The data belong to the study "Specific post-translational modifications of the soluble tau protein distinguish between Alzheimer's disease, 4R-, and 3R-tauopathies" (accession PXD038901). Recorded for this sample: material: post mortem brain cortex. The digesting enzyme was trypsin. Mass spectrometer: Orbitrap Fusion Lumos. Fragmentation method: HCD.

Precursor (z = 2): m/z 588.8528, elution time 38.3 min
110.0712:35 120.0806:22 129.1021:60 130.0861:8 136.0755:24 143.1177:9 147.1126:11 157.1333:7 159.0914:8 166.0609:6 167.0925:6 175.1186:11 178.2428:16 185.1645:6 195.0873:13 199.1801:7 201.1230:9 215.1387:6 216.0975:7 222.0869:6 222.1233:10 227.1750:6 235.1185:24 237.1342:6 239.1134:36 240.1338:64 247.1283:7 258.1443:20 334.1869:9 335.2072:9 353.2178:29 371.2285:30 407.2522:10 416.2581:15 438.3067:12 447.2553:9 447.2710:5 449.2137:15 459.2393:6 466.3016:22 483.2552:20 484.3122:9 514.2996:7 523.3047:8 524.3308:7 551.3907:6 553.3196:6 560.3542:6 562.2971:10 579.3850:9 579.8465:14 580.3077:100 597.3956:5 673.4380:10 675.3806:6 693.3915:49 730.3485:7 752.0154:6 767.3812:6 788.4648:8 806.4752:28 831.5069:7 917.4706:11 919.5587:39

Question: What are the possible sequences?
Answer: EKLILPHVDI (prob. 99%)

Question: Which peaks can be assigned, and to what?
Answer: Imm-H = 110.07, internal LI-CO = 199.18, internal LI = 227.18, internal PH = 235.12, internal HV = 237.13, b_2-H2O = 240.13, y_2 = 247.13, b_2 = 258.14, internal PHV = 334.19, b_3-H2O = 353.22, b_3 = 371.23, b_7-H2O 2+ = 407.25, b_7 2+ = 416.26, internal LPHV = 447.27, internal PHVD = 449.21, b_4-H2O = 466.30, y_4 = 483.26, b_4 = 484.31, b_9-H2O 2+ = 514.30, b_9 2+ = 523.30, y_9 2+ = 524.33, y_5-H2O = 562.30, b_5-H2O = 579.39, precursor-H2O 2+ = 579.85, y_5 = 580.31, b_5 = 597.40, y_6-H2O = 675.38, y_6 = 693.39, y_7-H2O = 788.46, y_7 = 806.48, b_7 = 831.51, y_8 = 919.56